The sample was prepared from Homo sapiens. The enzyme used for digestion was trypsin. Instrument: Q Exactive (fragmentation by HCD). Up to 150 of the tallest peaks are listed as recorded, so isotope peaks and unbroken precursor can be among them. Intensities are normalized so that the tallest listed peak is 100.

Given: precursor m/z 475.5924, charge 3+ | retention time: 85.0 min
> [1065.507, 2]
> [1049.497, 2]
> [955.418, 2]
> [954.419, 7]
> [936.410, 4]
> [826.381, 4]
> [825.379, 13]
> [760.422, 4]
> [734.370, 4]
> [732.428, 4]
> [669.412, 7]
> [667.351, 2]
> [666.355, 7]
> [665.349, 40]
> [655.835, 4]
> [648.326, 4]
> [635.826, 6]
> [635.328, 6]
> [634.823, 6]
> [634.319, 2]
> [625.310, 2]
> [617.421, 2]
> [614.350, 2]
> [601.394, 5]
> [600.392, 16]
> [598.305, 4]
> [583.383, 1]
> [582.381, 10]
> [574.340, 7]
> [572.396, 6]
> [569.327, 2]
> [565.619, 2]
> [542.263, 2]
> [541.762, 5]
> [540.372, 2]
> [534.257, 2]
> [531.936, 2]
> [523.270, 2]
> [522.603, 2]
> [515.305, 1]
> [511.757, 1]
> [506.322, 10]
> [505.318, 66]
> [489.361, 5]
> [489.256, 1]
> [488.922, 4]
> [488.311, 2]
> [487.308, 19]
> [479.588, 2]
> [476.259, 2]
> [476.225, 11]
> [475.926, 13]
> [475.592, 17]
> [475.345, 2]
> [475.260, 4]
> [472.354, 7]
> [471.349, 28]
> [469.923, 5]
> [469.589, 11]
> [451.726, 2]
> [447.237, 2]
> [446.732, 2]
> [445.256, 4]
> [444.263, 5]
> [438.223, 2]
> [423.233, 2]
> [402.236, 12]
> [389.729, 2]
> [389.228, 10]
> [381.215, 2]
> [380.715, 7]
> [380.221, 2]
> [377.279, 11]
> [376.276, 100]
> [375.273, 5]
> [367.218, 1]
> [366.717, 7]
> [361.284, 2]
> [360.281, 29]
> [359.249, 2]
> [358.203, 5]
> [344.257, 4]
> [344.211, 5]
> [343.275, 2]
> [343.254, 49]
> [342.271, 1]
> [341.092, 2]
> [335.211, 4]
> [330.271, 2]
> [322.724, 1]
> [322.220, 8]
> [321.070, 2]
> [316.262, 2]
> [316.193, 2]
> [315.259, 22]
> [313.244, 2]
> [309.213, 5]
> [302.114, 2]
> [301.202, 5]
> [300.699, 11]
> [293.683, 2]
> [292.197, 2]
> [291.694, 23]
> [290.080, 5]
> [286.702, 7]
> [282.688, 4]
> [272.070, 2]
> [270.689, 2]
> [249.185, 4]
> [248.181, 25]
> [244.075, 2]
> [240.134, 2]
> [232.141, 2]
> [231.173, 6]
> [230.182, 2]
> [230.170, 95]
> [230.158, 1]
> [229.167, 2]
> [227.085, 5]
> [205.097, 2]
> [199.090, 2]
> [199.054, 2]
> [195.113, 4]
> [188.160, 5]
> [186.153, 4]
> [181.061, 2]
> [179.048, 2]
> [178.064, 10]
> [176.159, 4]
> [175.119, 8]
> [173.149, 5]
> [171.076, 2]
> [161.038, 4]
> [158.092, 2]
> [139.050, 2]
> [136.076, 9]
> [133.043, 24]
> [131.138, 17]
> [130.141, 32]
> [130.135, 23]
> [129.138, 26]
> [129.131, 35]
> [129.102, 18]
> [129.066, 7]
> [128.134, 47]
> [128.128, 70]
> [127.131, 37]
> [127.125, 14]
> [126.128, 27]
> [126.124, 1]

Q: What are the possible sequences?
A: {"LK[+229.1629]EC[+57.0215]C[+57.0215]EK[+229.1629]": "95%"}

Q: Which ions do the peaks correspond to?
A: 376.276 -> y1; 505.318 -> y2; 665.349 -> y3; 825.379 -> y4; 954.419 -> y5; 471.349 -> b2; 600.392 -> b3; 300.699 -> b3^2+; 760.422 -> b4; 380.715 -> b4^2+; 1049.497 -> b6; 359.249 -> y1-17; 487.308 -> y2-18; 648.326 -> y3-17; 936.410 -> y5-18; 582.381 -> b3-18; 291.694 -> b3-18^2+; 451.726 -> b5-18^2+; 572.396 -> a3; 732.428 -> a4; 469.589 -> precursor-18^3+; 475.592 -> precursor^3+; 272.070 -> int(EC[+57.0215]-18); 290.080 -> int(EC[+57.0215]); 321.070 -> int(C[+57.0215]C[+57.0215]); 133.043 -> immonium C(cam); 230.170 -> cleaved tag; 126.124 -> tag reporter; 126.128 -> tag reporter; 127.125 -> tag reporter; 127.131 -> tag reporter; 128.128 -> tag reporter; 128.134 -> tag reporter; 129.131 -> tag reporter; 129.138 -> tag reporter; 130.135 -> tag reporter; 130.141 -> tag reporter; 131.138 -> tag reporter; 231.173 -> cleaved tag M+1; 292.197 -> b3-18^2+ M+1; 301.202 -> b3^2+ M+1; 377.279 -> y1 M+1; 381.215 -> b4^2+ M+1; 469.923 -> precursor-18^3+ M+1; 472.354 -> b2 M+1; 475.926 -> precursor^3+ M+1; 476.259 -> precursor^3+ M+2; 488.311 -> y2-18 M+1; 506.322 -> y2 M+1; 583.383 -> b3-18 M+1; 601.394 -> b3 M+1; 666.355 -> y3 M+1; 826.381 -> y4 M+1; 955.418 -> y5 M+1

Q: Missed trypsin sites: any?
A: The missed-cleavage count is 1, with no cut after K2.

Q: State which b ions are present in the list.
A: b2, b3, b4 and b6.

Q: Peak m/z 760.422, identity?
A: m/z 760.422 is labelled b4, which refers to the first 4 residues (LKEC), charge 1+.